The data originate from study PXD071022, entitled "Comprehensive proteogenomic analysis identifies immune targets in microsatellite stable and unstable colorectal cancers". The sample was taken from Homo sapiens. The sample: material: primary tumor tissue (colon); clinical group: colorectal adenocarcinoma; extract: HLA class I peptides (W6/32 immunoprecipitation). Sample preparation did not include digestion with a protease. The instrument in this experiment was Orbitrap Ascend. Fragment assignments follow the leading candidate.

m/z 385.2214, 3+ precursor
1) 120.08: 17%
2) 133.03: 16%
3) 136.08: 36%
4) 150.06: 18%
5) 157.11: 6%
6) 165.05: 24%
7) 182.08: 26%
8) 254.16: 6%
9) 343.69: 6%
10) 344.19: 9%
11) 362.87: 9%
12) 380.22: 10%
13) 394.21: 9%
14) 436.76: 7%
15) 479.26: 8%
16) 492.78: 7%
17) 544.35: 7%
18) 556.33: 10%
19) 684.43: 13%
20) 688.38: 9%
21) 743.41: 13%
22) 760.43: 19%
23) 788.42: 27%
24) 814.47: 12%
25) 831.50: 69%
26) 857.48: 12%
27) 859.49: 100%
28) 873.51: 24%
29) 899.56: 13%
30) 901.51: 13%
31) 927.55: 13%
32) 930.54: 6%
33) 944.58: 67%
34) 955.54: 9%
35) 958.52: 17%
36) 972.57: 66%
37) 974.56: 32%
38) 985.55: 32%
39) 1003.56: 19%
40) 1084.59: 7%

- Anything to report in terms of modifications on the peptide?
  The answer is no.

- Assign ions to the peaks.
  imm. F: 120.08
imm. Y: 136.08
b_2(2+): 157.11
y_1: 182.08
b_4: 556.33
a_7: 831.50
b_7: 859.49
a_8: 944.58
b_8-NH3: 955.54
b_8: 972.57

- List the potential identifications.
  RRKDGVFLY - 99%

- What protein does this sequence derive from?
  Large ribosomal subunit protein uL14 (RPL23, P62829), residues 89 to 97.